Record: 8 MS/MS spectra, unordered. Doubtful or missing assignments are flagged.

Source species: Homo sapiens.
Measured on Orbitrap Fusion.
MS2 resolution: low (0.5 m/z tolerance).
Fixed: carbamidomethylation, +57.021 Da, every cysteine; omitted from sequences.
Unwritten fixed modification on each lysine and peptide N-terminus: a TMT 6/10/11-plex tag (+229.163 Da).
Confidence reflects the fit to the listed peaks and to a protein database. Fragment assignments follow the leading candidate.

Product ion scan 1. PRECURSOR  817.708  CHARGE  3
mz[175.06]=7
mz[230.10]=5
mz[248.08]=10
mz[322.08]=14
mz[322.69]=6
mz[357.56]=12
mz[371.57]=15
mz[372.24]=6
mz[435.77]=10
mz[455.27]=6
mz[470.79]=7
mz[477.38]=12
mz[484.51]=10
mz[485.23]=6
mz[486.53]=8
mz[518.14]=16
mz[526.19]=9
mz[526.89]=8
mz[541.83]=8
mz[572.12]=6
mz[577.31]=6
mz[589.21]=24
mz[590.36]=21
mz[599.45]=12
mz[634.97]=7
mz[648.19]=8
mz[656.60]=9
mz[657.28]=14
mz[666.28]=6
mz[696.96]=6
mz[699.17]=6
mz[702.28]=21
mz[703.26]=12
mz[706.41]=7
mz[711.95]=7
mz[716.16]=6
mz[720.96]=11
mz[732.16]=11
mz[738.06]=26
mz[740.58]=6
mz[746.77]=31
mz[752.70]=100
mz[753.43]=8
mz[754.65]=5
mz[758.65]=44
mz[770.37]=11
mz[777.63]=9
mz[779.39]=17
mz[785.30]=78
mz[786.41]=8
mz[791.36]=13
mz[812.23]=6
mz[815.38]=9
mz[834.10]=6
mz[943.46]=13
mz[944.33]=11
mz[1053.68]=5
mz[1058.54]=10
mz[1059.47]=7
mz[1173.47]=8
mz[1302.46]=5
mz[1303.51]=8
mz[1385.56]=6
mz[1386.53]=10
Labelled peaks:
* 175.06 = y1 +R
* 518.14 = y5
* 589.21 = y6 +A
* 702.28 = y7 +I
* 815.38 = y8 +L
* 943.46 = y9 +Q
* 1058.54 = y10 +D
* 1173.47 = y11 +D
* 1302.46 = y12 +E
* 572.12 = y6-NH3
* 1385.56 = y13-H3PO4
* 455.27 = b2-H3PO4
* 322.08 = b4-H3PO4++
* 435.77 = b6-H3PO4++
* 526.19 = b7-H3PO4++
* 648.19 = b9-H3PO4++
* 371.57 = b5-H3PO4++ or b4++
* 785.30 = precursor-H3PO4+++
* 703.26 = y7 13C
* 1059.47 = y10 13C
Assignment: S(ph)RTSVQT(ph)EDDQLIAGQSAR
Est. probability: 0.50
Alternative assignments: SRTS(ph)VQT(ph)EDDQLIAGQSAR (confidence 0.40); SRT(ph)SVQT(ph)EDDQLIAGQSAR (confidence 0.05)
The site of the modification is ambiguous.

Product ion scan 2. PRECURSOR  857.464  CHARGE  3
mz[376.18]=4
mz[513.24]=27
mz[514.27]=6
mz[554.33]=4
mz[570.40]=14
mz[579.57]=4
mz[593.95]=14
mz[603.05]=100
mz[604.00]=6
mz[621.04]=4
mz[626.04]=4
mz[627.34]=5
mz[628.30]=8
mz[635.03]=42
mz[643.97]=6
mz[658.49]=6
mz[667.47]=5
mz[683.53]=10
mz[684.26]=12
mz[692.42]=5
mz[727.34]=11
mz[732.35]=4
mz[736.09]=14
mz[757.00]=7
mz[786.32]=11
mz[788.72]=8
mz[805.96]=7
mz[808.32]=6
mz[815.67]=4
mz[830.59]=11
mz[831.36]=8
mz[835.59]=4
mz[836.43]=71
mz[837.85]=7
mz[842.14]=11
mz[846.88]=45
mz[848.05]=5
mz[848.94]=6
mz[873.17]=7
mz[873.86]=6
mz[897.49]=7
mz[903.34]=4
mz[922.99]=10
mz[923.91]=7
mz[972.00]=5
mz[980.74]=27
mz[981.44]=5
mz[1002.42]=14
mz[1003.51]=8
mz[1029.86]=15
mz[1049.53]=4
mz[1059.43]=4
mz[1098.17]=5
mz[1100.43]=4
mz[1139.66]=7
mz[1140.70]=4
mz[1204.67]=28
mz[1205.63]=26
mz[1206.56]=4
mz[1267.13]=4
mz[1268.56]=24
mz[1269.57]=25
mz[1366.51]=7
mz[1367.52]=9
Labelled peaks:
* 376.18 = y1 +K
* 513.24 = y2 +H
* 628.30 = y3 +D
* 727.34 = y4 +V
* 897.49 = y6 +AV
* 554.33 = y8++ +PL
* 1204.67 = y9 +P
* 603.05 = y9++
* 667.47 = y10++ +E
* 736.09 = y11++ +H
* 842.14 = y13++ +LV
* 1100.43 = b7
* 1366.51 = b9 +HE
* 684.26 = b9++
* 972.00 = b15++
* 1029.86 = b16++ +D
* 1098.17 = b17++ +H
* 593.95 = y9-H2O++
* 627.34 = b4-H3PO4
* 903.34 = b6-H3PO4
* 1002.42 = b7-H3PO4
* 1139.66 = b8-H3PO4
* 570.40 = b8-H3PO4++
* 1268.56 = b9-H3PO4
* 635.03 = b9-H3PO4++
* 788.72 = b12-H3PO4++
* 980.74 = b16-H3PO4++
* 514.27 = y2 13C
* 1003.51 = b7-H3PO4 13C
* 1140.70 = b8-H3PO4 13C
* 1205.63 = y9 13C
Assignment: S(ph)QLSYLVHEPPLAVVDHK
Est. probability: 0.50
Alternative assignments: SQLS(ph)YLVHEPPLAVVDHK (confidence 0.45)
The site of the modification is ambiguous.

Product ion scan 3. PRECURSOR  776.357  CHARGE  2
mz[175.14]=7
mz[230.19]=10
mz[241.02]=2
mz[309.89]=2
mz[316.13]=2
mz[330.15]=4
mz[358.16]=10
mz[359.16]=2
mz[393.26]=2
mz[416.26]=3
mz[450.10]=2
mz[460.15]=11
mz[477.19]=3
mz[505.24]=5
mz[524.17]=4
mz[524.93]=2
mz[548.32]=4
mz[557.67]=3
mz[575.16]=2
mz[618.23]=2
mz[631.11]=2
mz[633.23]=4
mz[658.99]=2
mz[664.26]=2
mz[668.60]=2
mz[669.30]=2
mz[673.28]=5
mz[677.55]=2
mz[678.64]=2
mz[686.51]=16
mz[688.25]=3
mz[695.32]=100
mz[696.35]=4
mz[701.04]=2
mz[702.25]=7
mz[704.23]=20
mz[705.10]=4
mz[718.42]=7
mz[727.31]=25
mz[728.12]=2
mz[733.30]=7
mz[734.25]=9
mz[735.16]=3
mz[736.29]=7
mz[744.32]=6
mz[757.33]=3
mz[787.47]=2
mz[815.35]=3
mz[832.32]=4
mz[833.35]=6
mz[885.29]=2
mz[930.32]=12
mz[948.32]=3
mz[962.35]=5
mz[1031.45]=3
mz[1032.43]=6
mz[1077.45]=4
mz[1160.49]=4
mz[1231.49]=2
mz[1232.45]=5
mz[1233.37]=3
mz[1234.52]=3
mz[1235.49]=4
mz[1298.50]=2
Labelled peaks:
* 175.14 = y1 +R
* 524.17 = y4 +TTM(ox)
* 460.15 = y7++ +S(ph)LD
* 358.16 = b1 +Q
* 505.24 = b2 +F
* 633.23 = b3 +Q
* 734.25 = y6-H2O
* 702.25 = b4-H3PO4
* 815.35 = b5-H3PO4
* 930.32 = b6-H3PO4
* 1031.45 = b7-H3PO4
* 330.15 = a1
* 477.19 = a2
* 727.31 = precursor-H3PO4++
* 359.16 = b1 13C
* 735.16 = y6-H2O 13C
Assignment: QFQS(ph)LDTTM(ox)R
Est. probability: 0.55
Alternative assignments: QFQSLDTT(ph)M(ox)R (confidence 0.20); QFQSLDT(ph)TM(ox)R (confidence 0.20)
The site of the modification is ambiguous.

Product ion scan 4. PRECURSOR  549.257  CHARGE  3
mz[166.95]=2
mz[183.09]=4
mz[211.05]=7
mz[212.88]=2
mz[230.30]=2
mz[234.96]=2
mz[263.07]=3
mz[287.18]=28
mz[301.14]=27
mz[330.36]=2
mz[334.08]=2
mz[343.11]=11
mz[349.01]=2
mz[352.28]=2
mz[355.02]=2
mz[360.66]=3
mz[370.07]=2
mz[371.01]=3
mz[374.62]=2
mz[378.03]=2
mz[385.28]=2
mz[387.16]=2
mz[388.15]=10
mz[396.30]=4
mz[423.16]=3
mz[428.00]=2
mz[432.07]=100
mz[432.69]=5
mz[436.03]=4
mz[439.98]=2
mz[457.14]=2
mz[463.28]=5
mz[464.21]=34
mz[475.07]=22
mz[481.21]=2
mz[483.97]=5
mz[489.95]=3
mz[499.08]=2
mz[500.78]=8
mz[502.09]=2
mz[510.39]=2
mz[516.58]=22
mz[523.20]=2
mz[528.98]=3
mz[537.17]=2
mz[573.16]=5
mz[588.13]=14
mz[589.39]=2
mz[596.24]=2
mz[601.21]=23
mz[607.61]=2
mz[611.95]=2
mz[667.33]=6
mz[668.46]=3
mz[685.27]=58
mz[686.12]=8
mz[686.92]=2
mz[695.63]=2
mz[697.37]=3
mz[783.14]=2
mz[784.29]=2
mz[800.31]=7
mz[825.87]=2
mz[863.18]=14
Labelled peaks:
* 287.18 = y5++
* 783.14 = y7 +PL
* 464.21 = b2 +SF
* 601.21 = b3 +H
* 863.18 = b5 +FD
* 432.07 = b5++
* 537.17 = b7++ +PL
* 388.15 = y4-H3PO4
* 475.07 = y5-H3PO4
* 588.13 = y6-H3PO4
* 685.27 = y7-H3PO4
* 343.11 = y7-H3PO4++
* 800.31 = y8-H3PO4
* 301.14 = y3-H3PO4 or b3++
* 516.58 = precursor-H3PO4+++
Assignment: SFHFDPLSSGS(ph)R
Est. probability: 0.60
Alternative assignments: SFHFDPLSS(ph)GSR (confidence 0.30); SFHFDPLS(ph)SGSR (confidence 0.05)
The site of the modification is ambiguous.

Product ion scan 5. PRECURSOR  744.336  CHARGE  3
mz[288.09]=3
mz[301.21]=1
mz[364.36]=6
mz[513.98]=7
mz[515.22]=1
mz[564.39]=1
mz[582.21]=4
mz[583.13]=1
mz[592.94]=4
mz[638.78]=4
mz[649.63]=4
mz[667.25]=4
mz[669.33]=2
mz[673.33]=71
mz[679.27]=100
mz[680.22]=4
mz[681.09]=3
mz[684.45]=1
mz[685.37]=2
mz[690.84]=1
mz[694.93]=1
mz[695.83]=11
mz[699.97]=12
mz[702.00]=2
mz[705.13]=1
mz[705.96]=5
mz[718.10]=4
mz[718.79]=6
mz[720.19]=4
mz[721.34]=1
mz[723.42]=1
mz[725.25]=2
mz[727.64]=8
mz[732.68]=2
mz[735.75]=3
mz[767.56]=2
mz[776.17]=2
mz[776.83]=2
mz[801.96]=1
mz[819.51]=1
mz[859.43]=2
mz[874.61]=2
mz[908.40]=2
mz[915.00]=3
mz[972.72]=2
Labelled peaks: no assignments
Assignment: none found

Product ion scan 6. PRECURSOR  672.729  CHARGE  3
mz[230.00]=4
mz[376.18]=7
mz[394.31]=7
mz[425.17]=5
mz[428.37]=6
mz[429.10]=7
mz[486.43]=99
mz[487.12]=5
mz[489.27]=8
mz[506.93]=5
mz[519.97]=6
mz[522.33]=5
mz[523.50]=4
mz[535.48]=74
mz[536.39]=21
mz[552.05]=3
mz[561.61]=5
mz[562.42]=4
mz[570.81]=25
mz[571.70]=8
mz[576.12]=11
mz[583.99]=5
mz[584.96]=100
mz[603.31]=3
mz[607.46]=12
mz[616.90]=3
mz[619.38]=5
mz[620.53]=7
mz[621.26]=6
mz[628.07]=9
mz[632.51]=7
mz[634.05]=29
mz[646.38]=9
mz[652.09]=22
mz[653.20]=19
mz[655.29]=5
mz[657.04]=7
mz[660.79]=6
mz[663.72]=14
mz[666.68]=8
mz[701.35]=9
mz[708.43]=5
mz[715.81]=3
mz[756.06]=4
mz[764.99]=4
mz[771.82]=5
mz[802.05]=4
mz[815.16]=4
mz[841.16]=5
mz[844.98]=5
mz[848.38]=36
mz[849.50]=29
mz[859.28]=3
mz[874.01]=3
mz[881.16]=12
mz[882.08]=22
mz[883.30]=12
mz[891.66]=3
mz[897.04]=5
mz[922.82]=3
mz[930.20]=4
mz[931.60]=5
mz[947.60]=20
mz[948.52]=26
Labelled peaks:
* 489.27 = y2 +LK
* 652.09 = y3 +Y
* 848.38 = y5 +PV
* 947.60 = y6 +V
* 535.48 = b5++
* 584.96 = b6++ +V
* 486.43 = b5-H3PO4++
* 634.05 = b8-H3PO4++
* 771.82 = b10-H3PO4++
Assignment: SIKS(ph)DVPVYLK
Est. probability: 0.90
Alternative assignments: S(ph)IKSDVPVYLK (confidence 0.10)
The site of the modification is ambiguous.

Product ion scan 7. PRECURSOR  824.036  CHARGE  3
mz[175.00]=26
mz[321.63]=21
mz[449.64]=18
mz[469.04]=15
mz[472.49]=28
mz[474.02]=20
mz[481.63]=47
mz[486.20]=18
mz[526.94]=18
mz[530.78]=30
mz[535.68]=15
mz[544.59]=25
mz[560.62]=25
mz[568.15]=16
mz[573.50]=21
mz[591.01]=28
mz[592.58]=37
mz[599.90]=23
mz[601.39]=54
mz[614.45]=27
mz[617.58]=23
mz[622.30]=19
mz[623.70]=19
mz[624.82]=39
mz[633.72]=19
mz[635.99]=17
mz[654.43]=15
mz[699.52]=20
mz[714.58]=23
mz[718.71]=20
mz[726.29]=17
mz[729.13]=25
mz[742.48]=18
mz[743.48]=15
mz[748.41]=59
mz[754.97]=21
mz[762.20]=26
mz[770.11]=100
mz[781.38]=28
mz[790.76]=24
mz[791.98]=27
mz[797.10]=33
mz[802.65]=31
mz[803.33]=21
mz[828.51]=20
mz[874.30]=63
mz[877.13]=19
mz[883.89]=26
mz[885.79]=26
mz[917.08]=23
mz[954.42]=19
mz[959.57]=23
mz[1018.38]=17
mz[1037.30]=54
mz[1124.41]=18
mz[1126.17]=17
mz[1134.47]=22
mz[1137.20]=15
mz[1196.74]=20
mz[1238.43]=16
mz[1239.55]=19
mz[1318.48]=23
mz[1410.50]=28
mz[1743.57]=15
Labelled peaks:
* 175.00 = y1 +R
* 601.39 = y5
* 714.58 = y6 +L
* 1037.30 = y8 +YC
* 1124.41 = y9 +S
* 1238.43 = y10 +N
* 1410.50 = y12 +GD
* 1743.57 = y15 +M(ox)AD
* 530.78 = b7++
* 481.63 = b7-H3PO4++
* 1134.47 = b9-H3PO4
* 568.15 = b9-H3PO4++
* 624.82 = b10-H3PO4++
* 874.30 = y7 or b5
Assignment: RSSS(ph)M(ox)ADGDNSYCLEAIIR
Est. probability: 0.35
Alternative assignments: RSS(ph)SM(ox)ADGDNSYCLEAIIR (confidence 0.35); RS(ph)SSM(ox)ADGDNSYCLEAIIR (confidence 0.30)
The site of the modification is ambiguous.

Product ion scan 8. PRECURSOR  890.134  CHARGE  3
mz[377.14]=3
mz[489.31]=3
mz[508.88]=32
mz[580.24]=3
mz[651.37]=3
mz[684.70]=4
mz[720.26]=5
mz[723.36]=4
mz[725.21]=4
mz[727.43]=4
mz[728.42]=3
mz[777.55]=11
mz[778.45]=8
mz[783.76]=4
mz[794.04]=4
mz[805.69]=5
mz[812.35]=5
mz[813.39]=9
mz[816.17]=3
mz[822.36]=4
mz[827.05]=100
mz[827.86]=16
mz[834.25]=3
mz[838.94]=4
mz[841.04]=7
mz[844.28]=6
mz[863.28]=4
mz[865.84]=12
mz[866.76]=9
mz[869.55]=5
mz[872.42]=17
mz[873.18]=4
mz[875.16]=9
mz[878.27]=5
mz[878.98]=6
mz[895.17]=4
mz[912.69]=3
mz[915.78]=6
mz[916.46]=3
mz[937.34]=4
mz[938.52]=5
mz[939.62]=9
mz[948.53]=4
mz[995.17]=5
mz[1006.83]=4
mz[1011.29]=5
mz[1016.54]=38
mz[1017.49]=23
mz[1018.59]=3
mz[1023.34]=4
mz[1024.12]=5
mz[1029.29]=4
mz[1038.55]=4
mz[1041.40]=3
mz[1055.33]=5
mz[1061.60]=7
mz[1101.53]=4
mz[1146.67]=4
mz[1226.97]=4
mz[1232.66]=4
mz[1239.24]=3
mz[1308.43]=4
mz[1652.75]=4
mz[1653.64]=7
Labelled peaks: no assignments
Assignment: not identified